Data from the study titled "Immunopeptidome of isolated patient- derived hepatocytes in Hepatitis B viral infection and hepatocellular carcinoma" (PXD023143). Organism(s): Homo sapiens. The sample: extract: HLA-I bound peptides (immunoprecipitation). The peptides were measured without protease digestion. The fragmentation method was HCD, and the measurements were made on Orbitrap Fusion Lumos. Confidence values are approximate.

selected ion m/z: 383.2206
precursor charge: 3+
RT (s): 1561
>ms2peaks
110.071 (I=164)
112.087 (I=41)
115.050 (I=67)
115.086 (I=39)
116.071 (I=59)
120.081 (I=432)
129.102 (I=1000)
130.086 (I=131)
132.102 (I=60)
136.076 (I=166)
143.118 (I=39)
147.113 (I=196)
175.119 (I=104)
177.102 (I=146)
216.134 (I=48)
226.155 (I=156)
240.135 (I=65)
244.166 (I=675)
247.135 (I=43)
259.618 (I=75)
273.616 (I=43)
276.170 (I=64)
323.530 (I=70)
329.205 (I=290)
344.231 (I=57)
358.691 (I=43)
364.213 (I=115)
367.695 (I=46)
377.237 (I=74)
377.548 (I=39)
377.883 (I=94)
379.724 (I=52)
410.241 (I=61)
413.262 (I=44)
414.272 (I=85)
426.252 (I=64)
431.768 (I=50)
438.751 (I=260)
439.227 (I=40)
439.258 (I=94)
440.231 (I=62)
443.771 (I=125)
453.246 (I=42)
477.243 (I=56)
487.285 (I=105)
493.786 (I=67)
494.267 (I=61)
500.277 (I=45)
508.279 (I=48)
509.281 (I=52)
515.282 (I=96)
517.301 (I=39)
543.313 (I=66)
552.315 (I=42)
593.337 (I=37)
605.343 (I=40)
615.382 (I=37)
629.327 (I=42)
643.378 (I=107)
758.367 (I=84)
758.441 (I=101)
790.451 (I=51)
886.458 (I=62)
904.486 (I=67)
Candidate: GGFKSKEGIPK, 99%
Modifications: none
Formula: C52H86N14O15
Theoretical neutral mass: 1146.6397 Da
Intensity explained: 52%
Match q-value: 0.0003
Taxon: Homo sapiens
Precursor neutral mass: 1146.640 Da
What each peak is:
* 147.113 = y1
* 244.166 = y2
* 414.272 = y4
* 543.313 = y5
* 758.441 = y7
* 379.724 = y7(2+)
* 443.771 = y8(2+)
* 517.301 = y9(2+)
* 364.213 = y10(3+)
* 115.050 = b2
* 477.243 = b5
* 605.343 = b6
* 367.695 = b7(2+)
* 904.486 = b9
* 129.102 = y1-H2O
* 130.086 = y1-NH3
* 226.155 = y2-H2O
* 358.691 = b7-H2O(2+)
* 377.548 = precursor-NH3(3+)
* 344.231 = int. KSK
* 120.081 = immonium F